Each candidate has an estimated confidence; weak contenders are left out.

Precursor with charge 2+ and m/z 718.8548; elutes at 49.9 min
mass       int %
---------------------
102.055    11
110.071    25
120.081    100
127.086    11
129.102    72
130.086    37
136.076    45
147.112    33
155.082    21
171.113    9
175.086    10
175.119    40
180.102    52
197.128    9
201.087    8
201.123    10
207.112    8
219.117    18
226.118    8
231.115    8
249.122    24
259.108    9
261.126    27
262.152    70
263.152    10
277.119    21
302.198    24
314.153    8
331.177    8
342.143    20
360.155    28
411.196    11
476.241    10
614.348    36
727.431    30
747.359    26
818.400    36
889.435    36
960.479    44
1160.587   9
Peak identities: 175.119 y1 +R, 262.152 y2 +S, 476.241 y4 +VD, 818.400 y8, 889.435 y9 +A, 960.479 y10 +A, 1160.587 y12 +TV, 277.119 b2 +EF, 747.359 b8, 259.108 b2-H2O, 360.155 b3-H2O, 102.055 a1, 249.122 a2, 171.113 int(VA), 201.123 int(TV), 120.081 immonium F
Plausible peptides:
#1 EFTVAAAGVDVDSR (0.99)
PTMs: none | Elemental formula: C61H97N17O23 | Matched intensity: 47%

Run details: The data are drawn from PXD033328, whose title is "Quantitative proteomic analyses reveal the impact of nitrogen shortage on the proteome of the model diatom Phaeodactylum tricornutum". Sample species: Phaeodactylum tricornutum. Sample details: strain: Pt1 CCMP2561; material: cells; time: 7 days. Proteins were subjected to digestion with trypsin. The measurements used Q Exactive HF as the mass spectrometer and HCD for fragmentation.